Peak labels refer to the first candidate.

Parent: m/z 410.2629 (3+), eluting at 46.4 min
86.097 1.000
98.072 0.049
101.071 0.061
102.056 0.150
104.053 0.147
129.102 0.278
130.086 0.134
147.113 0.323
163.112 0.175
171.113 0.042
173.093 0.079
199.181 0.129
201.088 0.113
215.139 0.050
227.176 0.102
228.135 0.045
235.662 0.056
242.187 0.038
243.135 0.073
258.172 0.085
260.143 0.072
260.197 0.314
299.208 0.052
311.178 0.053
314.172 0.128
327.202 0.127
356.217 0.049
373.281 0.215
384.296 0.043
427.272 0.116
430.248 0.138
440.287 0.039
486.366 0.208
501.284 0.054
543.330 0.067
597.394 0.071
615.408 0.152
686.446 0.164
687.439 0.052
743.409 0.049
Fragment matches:
- y1 +K, 147.113
- y2 +L, 260.197
- y3 +L, 373.281
- y4 +I, 486.366
- y5 +E, 615.408
- y6 +A, 686.446
- b2 +MK, 260.143
- b4 +VA, 430.248
- b5 +I, 543.330
- b7 +AE, 743.409
- y1-H2O, 129.102
- y1-NH3, 130.086
- y2-H2O, 242.187
- y5-H2O, 597.394
- y8-NH3^2+, 427.272
- internal VA, 171.113
- internal AE-CO, 173.093
- internal IL-CO, 199.181
- internal AE, 201.088
- internal EI-CO, 215.139
- internal IL, 227.176
- internal EI, 243.135
- internal KVA, 299.208
- internal IAE, 314.172
- internal EIL, 356.217
- L/I immonium, 86.097
- E immonium, 102.056
- M immonium, 104.053
Peptide: MKVAIAEILLK
How sure: 0.99
Alternative assignments: n/a
PTMs: none; Error: +3.6 ppm; Share of listed intensity explained: 84%; From protein: Small ribosomal subunit protein uS8 (rpsH, B0MGV1); Species: Anaerostipes caccae; Precursor neutral mass: 1227.767 Da

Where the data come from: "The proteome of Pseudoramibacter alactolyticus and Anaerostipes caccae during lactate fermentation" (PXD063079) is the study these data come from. Organisms in this study: Anaerostipes caccae and Pseudoramibacter alactolyticus. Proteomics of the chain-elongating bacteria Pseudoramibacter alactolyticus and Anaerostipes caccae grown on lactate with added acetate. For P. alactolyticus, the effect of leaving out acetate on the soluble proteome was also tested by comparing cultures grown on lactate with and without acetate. Experimental condition: material: cells; time: mid-exponential phase. Proteolysis: trypsin. Mass spectrometer: Q Exactive. Fragmentation method: HCD.